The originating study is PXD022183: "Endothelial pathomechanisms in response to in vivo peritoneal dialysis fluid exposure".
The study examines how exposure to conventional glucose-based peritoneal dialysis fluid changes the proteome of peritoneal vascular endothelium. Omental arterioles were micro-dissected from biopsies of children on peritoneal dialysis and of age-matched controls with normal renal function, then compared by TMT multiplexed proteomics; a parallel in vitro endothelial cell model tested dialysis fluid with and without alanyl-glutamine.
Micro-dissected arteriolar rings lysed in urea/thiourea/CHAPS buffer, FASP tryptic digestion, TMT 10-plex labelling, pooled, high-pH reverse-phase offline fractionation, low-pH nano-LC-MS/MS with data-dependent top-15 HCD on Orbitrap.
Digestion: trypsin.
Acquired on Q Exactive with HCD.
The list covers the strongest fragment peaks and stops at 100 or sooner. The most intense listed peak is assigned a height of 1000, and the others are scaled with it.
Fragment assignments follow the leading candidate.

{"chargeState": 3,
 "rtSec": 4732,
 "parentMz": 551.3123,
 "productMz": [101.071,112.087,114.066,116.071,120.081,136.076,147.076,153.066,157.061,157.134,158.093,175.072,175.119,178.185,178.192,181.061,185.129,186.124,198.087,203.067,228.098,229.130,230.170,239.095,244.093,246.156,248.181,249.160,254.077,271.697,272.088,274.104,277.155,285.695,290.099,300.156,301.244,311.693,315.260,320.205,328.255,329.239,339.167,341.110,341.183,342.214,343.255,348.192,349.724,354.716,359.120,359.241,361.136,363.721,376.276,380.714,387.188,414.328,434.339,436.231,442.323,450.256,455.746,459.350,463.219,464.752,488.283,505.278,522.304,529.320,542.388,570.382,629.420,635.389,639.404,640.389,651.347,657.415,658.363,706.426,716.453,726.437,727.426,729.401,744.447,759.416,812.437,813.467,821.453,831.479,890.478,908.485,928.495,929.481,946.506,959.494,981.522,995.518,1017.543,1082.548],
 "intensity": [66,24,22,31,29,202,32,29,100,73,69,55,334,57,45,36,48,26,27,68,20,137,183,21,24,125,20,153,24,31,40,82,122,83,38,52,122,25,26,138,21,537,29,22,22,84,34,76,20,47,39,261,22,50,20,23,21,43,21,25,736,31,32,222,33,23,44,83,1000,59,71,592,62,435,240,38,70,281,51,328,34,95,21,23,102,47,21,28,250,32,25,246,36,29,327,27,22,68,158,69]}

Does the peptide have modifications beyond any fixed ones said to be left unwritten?
Yes, specifically a TMT 6/10/11-plex tag on the N-terminus.

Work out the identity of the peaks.
| m/z | ion |
|---|---|
| 175.119 | y1 +R |
| 246.156 | y2 +A |
| 359.241 | y3 +L |
| 522.304 | y4 +Y |
| 635.389 | y5 +I |
| 706.426 | y6 +A |
| 821.453 | y7 +D |
| 908.485 | y8 +S |
| 995.518 | y9 +S |
| 1082.548 | y10 +S |
| 329.239 | b1 +(tmt)-V |
| 442.323 | b2 +L |
| 570.382 | b3 +Q |
| 657.415 | b4 +S |
| 744.447 | b5 +S |
| 831.479 | b6 +S |
| 946.506 | b7 +D |
| 1017.543 | b8 +A |
| 158.093 | y1-NH3 |
| 229.130 | y2-NH3 |
| 342.214 | y3-NH3 |
| 505.278 | y4-NH3 |
| 890.478 | y8-H2O |
| 639.404 | b4-H2O |
| 640.389 | b4-NH3 |
| 726.437 | b5-H2O |
| 727.426 | b5-NH3 |
| 813.467 | b6-H2O |
| 928.495 | b7-H2O |
| 929.481 | b7-NH3 |
| 301.244 | a1 |
| 414.328 | a2 |
| 542.388 | a3 |
| 629.420 | a4 |
| 716.453 | a5 |
| 147.076 | SS-CO internal |
| 157.061 | SS-H2O internal |
| 157.134 | AI-CO internal |
| 175.072 | SS internal |
| 185.129 | AI internal |
| 203.067 | SD internal |
| 249.160 | IY-CO internal |
| 272.088 | SSD-H2O internal |
| 274.104 | SDA internal |
| 277.155 | IY internal |
| 290.099 | SSD internal |
| 300.156 | DAI internal |
| 348.192 | AIY internal |
| 361.136 | SSDA internal |
| 387.188 | SDAI internal |
| 463.219 | DAIY internal |
| 101.071 | imm(Q) |
| 112.087 | imm(R-NH3) |
| 136.076 | imm(Y) |
| 230.170 | tag ion |

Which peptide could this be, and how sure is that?
1) (tmt)-VLQSSSDAIYLAR | 0.99

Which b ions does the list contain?
b1, b2, b3, b4, b5, b6, b7 and b8.